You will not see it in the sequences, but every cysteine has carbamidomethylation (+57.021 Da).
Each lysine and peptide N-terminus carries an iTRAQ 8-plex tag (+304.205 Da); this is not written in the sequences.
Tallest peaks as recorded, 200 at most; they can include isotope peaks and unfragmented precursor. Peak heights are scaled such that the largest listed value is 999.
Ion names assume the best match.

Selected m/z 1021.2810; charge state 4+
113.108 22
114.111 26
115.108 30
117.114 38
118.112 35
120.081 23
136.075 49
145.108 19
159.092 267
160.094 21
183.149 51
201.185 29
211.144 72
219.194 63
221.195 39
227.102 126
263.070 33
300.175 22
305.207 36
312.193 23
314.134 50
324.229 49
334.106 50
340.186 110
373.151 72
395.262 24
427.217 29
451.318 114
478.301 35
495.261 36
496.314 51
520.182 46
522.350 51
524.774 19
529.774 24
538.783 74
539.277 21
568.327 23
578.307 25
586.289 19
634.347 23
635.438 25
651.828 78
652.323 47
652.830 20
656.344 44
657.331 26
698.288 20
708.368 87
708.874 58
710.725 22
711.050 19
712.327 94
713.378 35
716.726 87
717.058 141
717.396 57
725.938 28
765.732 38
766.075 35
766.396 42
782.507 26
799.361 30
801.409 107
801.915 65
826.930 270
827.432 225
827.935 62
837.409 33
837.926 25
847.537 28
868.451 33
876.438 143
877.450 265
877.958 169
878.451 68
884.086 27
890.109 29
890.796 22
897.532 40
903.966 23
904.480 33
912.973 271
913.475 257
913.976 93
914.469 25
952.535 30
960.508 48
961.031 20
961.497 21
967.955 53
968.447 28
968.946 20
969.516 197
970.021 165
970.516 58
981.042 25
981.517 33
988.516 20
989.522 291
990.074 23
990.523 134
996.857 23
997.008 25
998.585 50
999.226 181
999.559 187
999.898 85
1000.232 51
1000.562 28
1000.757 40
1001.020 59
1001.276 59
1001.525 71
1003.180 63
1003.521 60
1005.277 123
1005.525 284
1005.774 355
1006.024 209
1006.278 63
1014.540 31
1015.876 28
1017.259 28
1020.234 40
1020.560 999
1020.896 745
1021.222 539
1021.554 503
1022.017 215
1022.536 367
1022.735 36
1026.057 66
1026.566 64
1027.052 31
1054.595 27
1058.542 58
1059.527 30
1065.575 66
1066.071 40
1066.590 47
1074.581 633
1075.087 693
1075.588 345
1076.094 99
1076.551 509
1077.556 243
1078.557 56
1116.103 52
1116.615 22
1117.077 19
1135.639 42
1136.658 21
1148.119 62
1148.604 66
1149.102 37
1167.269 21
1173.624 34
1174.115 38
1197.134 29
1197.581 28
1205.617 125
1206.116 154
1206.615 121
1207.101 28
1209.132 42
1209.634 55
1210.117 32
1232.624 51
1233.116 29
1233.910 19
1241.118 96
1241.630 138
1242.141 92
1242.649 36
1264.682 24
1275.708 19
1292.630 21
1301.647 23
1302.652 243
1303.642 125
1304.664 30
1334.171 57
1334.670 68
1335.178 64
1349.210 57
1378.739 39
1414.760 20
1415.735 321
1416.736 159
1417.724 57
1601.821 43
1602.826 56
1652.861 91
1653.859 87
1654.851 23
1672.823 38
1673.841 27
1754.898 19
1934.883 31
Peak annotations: 451.318 (y1); 522.350 (y2); 635.438 (y3); 782.507 (y4); 897.532 (y5); 998.585 (y6); 1135.639 (y7); 568.327 (y7++); 1264.682 (y8); 1652.861 (y11); 826.930 (y11++); 877.450 (y12++); 912.973 (y13++); 969.516 (y14++); 1026.057 (y15++); 1074.581 (y16++); 716.726 (y16+++); 765.732 (y17+++); 1205.617 (y18++); 1241.118 (y19++); 1334.171 (y20++); 656.344 (b3); 713.378 (b4); 876.438 (b5); 989.522 (b6); 1076.551 (b7); 1173.624 (b8); 1302.652 (b9); 1415.735 (b10); 1601.821 (b11); 1934.883 (b14); 868.451 (y12-H2O++); 903.966 (y13-H2O++); 960.508 (y14-H2O++); 1065.575 (y16-H2O++); 1209.132 (y19-CH4SO++); 1232.624 (y19-NH3++); 1058.542 (b7-H2O); 1005.277 (precursor-CH4SO++++); 183.149 (int. PL-CO); 211.144 (int. PL); 227.102 (int. PE); 263.070 (int. DM[Oxidation]); 314.134 (int. SPE); 324.229 (int. PLL); 334.106 (int. ADM[Oxidation]); 340.186 (int. PEL); 373.151 (int. WAD); 395.262 (int. PLLA); 427.217 (int. LSPE); 496.314 (int. PLLAT); 520.182 (int. WADM[Oxidation]); 712.327 (int. PELWAD); 136.075 (imm(Y)); 159.092 (imm(W)); 113.108 (reporter); 114.111 (reporter); 115.108 (reporter); 117.114 (reporter); 118.112 (reporter); 160.094 (imm(W) iso1); 717.058 (y16+++ iso1); 717.396 (y16+++ iso2); 827.432 (y11++ iso1); 827.935 (y11++ iso2); 877.958 (y12++ iso1); 913.475 (y13++ iso1); 913.976 (y13++ iso2); 970.021 (y14++ iso1); 970.516 (y14++ iso2); 990.523 (b6 iso1); 1005.525 (precursor-CH4SO++++ iso1); 1005.774 (precursor-CH4SO++++ iso2); 1006.024 (precursor-CH4SO++++ iso3); 1026.566 (y15++ iso1); 1066.071 (y16-H2O++ iso1); 1075.087 (y16++ iso1); 1075.588 (y16++ iso2); 1076.094 (y16++ iso3); 1077.556 (b7 iso1); 1078.557 (b7 iso2); 1206.116 (y18++ iso1); 1206.615 (y18++ iso2); 1209.634 (y19-CH4SO++ iso1); 1233.116 (y19-NH3++ iso1); 1241.630 (y19++ iso1); 1242.141 (y19++ iso2); 1242.649 (y19++ iso3); 1334.670 (y20++ iso1); 1335.178 (y20++ iso2); 1416.736 (b10 iso1); 1602.826 (b11 iso1); 1653.859 (y11 iso1); 1654.851 (y11 iso2)
Shortlist:
* STYGYLSPELWADM[Oxidation]PLLATPYQEHTDFLAK [good]
Modifications: oxidation on M14
Molecular formula: C175[13C]14H281N41[15N]2O55S
Calculated monoisotopic mass: 4081.0644 Da
Precursor mass error: +7.5 ppm
Share of listed intensity explained: 60%
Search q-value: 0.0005
Source protein: Small ribosomal subunit protein uS5 (PTTT1_LOCUS50395, A0A8J9TYP1)
Neutral mass: 4081.095 Da
Stretches of unproven order: S1-Y3, P20-Q22

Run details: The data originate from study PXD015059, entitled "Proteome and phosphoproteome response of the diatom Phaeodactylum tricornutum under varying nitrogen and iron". Taxonomy: Phaeodactylum tricornutum. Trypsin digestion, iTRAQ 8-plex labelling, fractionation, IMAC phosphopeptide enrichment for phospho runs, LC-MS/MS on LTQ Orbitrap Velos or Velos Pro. The sample: material: cells. Protein digestion was performed with trypsin. Measurements were performed with LTQ Orbitrap Velos as the instrument.